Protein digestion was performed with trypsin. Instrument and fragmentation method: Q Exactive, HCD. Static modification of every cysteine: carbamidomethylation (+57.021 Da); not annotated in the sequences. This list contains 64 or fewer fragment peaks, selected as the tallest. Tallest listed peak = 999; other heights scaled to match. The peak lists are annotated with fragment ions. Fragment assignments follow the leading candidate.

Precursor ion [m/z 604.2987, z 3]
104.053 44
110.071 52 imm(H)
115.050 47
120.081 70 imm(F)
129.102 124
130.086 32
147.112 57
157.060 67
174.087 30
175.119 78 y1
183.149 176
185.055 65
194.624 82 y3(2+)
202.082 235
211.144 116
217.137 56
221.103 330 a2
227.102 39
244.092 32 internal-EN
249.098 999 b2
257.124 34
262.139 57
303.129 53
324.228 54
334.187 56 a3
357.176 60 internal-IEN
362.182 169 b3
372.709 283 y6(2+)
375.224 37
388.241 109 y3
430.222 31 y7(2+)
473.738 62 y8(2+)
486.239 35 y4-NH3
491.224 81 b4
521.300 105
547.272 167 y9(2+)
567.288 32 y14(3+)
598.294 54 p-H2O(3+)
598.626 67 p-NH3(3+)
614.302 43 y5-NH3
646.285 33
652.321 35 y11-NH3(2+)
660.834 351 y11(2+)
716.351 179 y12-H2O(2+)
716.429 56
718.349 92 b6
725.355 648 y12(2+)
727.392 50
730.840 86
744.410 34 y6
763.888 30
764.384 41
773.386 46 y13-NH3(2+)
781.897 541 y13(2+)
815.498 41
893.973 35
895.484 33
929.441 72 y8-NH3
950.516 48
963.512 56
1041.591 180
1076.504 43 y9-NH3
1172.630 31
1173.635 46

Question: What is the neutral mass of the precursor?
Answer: (m/z − 1.00728) × 3 = 1809.874 Da.

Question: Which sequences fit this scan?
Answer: {"[Gln->pyro-Glu]-QHIENLFSDLQDGRR": "99%"}
Likely interfering peptide: SNTPILVDGKDVMPEVNKVLDK [z=4] - y1 (147.112), b2 (202.082), y2 (262.139), b3 (303.129), y3 (375.224), y6 (716.429), y7 (815.498), y9 (1041.591), y10 (1172.630)